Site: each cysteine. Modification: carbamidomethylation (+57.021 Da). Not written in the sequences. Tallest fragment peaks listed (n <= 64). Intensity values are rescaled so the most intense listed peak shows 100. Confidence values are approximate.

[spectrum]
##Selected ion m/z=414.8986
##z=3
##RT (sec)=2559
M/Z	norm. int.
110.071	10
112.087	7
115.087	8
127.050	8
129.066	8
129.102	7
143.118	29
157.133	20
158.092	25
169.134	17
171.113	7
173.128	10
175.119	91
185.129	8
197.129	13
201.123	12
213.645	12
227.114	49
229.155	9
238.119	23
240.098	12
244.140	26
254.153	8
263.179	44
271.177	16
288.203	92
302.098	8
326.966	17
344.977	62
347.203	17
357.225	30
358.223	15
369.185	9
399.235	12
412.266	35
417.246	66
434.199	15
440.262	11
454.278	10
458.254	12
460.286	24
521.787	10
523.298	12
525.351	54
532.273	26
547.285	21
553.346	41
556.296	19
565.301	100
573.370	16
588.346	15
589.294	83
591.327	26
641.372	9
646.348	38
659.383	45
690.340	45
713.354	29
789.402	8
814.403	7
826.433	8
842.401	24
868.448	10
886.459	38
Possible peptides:
1. LSRPVTGDELR (confidence 99%)
Modified residues: none | Chemical formula: C52H91N17O18 | Monoisotopic mass: 1241.6728 Da | Mass error: +0.9 ppm | Explained intensity: 56% | Cleavages seen: 10 of 10 | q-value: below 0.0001 | Protein's organism: Mycobacterium tuberculosis | Measured neutral mass: 1241.674 Da | Residues the ladder does not order: none
Labelled peaks:
immonium R-NH3	112.087
y1-NH3	158.092
PV-CO internal	169.134
a2	173.128
y1	175.119
PV internal	197.129
b2	201.123
SR internal	244.140
y2-NH3	271.177
y2	288.203
GDE internal	302.098
b7-H2O²⁺	347.203
b3	357.225
y3-H2O	399.235
y3	417.246
SRPV internal	440.262
b4	454.278
y9²⁺	521.787
a5	525.351
y4	532.273
b5	553.346
y10-H2O²⁺	556.296
y10²⁺	565.301
y5	589.294
y6	690.340
y8-H2O	868.448
y8	886.459

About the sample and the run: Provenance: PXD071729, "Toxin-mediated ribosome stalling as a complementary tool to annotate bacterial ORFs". Biological source: Mycobacterium tuberculosis H37Rv. Protease for the digest: trypsin. Mass spectrometer used: Orbitrap Eclipse.